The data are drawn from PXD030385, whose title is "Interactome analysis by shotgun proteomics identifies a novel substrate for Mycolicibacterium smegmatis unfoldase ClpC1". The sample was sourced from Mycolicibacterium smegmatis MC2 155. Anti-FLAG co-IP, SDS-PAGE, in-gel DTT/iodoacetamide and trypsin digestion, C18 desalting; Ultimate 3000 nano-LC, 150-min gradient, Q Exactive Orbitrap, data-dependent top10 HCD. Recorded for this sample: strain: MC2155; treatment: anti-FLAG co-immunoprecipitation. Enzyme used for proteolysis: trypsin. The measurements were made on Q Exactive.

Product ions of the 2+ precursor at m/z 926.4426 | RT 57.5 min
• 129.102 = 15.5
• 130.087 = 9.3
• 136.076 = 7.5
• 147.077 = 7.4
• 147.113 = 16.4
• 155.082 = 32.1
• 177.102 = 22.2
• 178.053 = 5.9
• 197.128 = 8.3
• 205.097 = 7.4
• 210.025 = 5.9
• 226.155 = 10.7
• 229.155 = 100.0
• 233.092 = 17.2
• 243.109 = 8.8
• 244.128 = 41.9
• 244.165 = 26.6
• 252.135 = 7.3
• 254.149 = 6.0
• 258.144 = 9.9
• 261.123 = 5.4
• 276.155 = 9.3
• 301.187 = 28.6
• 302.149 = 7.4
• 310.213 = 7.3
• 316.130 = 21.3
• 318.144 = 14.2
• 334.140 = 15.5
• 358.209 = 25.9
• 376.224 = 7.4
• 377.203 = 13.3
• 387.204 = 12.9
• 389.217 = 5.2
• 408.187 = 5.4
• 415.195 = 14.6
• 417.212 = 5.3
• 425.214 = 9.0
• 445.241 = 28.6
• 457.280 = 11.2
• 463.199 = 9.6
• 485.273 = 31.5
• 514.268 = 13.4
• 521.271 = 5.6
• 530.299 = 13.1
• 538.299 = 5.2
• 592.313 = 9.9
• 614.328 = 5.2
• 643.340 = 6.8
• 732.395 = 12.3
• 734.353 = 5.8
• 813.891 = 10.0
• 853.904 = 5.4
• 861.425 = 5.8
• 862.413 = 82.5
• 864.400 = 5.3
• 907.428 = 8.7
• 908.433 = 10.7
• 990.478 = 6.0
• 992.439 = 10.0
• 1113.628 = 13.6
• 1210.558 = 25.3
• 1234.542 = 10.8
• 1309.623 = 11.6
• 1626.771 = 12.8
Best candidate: GAPPGYVGYEEGGQLTEK (99%)
Calculated monoisotopic mass: 1850.8687 Da | Mass error: +1.1 ppm | Explained intensity: 33% | Bond coverage: 10 of 17 | Taxon: Mycolicibacterium smegmatis | Termini: one end was not made by the enzyme | Residues the ladder does not order: G1-P3, P4-Y6, G8-Y9, Q14-L15
Peak identities:
• 129.102 = 15.5 y1-H2O
• 130.087 = 9.3 y1-NH3
• 136.076 = 7.5 imm. Y
• 147.077 = 7.4 unknown
• 147.113 = 16.4 y1
• 155.082 = 32.1 unknown
• 177.102 = 22.2 unknown
• 178.053 = 5.9 unknown
• 197.128 = 8.3 unknown
• 205.097 = 7.4 unknown
• 210.025 = 5.9 unknown
• 226.155 = 10.7 unknown
• 229.155 = 100.0 unknown
• 233.092 = 17.2 unknown
• 243.109 = 8.8 internal GGQ
• 244.128 = 41.9 unknown
• 244.165 = 26.6 unknown
• 252.135 = 7.3 internal PPG
• 254.149 = 6.0 unknown
• 258.144 = 9.9 y2-H2O
• 261.123 = 5.4 unknown
• 276.155 = 9.3 y2
• 301.187 = 28.6 unknown
• 302.149 = 7.4 unknown
• 310.213 = 7.3 unknown
• 316.130 = 21.3 unknown
• 318.144 = 14.2 internal PGY
• 334.140 = 15.5 unknown
• 358.209 = 25.9 unknown
• 376.224 = 7.4 unknown
• 377.203 = 13.3 y3
• 387.204 = 12.9 unknown
• 389.217 = 5.2 unknown
• 408.187 = 5.4 unknown
• 415.195 = 14.6 unknown
• 417.212 = 5.3 internal PGYV
• 425.214 = 9.0 unknown
• 445.241 = 28.6 unknown
• 457.280 = 11.2 unknown
• 463.199 = 9.6 unknown
• 485.273 = 31.5 unknown
• 514.268 = 13.4 internal PPGYV
• 521.271 = 5.6 unknown
• 530.299 = 13.1 unknown
• 538.299 = 5.2 unknown
• 592.313 = 9.9 unknown
• 614.328 = 5.2 unknown
• 643.340 = 6.8 unknown
• 732.395 = 12.3 y7
• 734.353 = 5.8 unknown
• 813.891 = 10.0 y15++
• 853.904 = 5.4 y16-NH3++
• 861.425 = 5.8 y8
• 862.413 = 82.5 b9
• 864.400 = 5.3 unknown
• 907.428 = 8.7 unknown
• 908.433 = 10.7 unknown
• 990.478 = 6.0 y9
• 992.439 = 10.0 unknown
• 1113.628 = 13.6 unknown
• 1210.558 = 25.3 y11
• 1234.542 = 10.8 b13
• 1309.623 = 11.6 y12
• 1626.771 = 12.8 y15